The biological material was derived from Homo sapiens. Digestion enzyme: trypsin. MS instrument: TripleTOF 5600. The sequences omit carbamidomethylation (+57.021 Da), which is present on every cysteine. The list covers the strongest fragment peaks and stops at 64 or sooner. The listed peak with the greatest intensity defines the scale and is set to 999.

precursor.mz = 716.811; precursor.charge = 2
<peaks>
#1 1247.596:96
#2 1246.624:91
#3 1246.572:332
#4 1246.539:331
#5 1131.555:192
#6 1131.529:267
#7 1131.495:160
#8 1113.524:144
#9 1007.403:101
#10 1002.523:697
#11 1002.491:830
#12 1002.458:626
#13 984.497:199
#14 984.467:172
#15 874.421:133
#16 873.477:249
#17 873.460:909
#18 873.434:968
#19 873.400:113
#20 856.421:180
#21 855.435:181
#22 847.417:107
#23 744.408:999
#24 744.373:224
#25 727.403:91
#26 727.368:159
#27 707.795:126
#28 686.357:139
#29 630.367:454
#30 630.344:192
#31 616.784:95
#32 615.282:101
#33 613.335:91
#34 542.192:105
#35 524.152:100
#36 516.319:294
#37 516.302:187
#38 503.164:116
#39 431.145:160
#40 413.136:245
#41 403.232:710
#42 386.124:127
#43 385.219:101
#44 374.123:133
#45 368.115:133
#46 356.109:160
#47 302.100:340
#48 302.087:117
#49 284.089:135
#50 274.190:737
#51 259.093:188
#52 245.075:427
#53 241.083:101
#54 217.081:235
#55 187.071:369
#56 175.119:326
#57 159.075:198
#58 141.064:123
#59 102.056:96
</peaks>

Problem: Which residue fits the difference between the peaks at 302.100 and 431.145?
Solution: The observed gap, 129.045, agrees with the residue mass of glutamate (E), 129.043.

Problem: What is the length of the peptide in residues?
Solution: Peptide length = 12 residues.

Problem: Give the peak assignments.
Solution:
  175.119 y1 +R
  274.190 y2 +V
  403.232 y3 +E
  516.319 y4 +L
  630.367 y5 +N
  744.408 y6 +N
  873.434 y7 +E
  1002.491 y8 +E
  1131.529 y9 +E
  1246.539 y10 +D
  187.071 b2 +GE
  302.100 b3 +D
  431.145 b4 +E
  385.219 y3-H2O
  613.335 y5-NH3
  727.368 y6-NH3
  855.435 y7-H2O
  856.421 y7-NH3
  984.467 y8-H2O
  1113.524 y9-H2O
  615.282 y10-NH3 2+
  284.089 b3-H2O
  413.136 b4-H2O
  159.075 a2
  707.795 precursor-H2O 2+
  241.083 internal EE-H2O
  259.093 internal EE
  356.109 internal EDE-H2O
  374.123 internal EDE
  503.164 internal EDEE
  102.056 Imm-E

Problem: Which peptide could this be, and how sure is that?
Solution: GEDEEENNLEVR, 0.99